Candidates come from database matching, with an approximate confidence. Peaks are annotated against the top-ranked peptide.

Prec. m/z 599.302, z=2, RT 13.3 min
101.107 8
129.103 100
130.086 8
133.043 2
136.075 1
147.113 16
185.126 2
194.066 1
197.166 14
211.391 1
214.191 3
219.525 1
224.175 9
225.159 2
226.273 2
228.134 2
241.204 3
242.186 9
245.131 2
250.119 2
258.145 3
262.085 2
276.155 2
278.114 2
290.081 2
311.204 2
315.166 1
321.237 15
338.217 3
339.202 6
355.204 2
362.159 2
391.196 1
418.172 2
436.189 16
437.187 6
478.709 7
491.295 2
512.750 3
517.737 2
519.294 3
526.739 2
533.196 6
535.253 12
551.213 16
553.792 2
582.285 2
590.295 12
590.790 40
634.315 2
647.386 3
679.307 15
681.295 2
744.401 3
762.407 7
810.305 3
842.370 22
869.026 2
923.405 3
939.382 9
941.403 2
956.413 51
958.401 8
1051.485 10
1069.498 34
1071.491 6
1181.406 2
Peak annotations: y(1) (147.11); y(2) (276.16); y(3) (436.19); y(4) (551.21); y(5) (679.31); y(6) (842.37); y(7) (956.41); y(7)++ (478.71); y(8) (1069.50); y(8)++ (535.25); b(2) (242.19); b(4) (519.29); b(5) (647.39); b(6) (762.41); b(8) (1051.49); y(1)-H2O (129.10); y(1)-NH3 (130.09); y(2)-H2O (258.15); y(3)-H2O (418.17); y(4)-H2O (533.20); y(7)-NH3 (939.38); y(8)-NH3++ (526.74); b(2)-H2O (224.18); b(2)-NH3 (225.16); b(3)-H2O (338.22); b(3)-NH3 (339.20); b(6)-H2O (744.40); b(8)-NH3++ (517.74); a(1) (101.11); a(2) (214.19); a(4) (491.30); prec-H2O++ (590.30); prec-NH3++ (590.79); int. LN (228.13); int. NY-CO (250.12); int. C[Carbamidomethyl]E-CO (262.09); int. NY (278.11); int. C[Carbamidomethyl]E (290.08); int. LNY (391.20); immonium C(cam) (133.04); immonium Y (136.08)
First choice: KLNYKDC[Carbamidomethyl]EK
Confidence in the match: 0.99
Share of listed intensity explained: 84%
Bonds covered: 8 of 8
From protein: Lymphocyte cytosolic protein 2 (LCP2, Q13094)
Location: 26-34
Protein's organism: Homo sapiens
Neutral mass: 1196.589 Da

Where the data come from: Organism(s): Homo sapiens. Conditions of this sample: extract: whole proteome; method: triplex SILAC (light/medium/heavy), basic reversed-phase fractionation, Q Exactive; silac mix: light DMSO, medium lenalidomide 1 uM, heavy lenalidomide 10 uM; fraction: 09. Digestion of the proteins employed trypsin. Fragmented by HCD.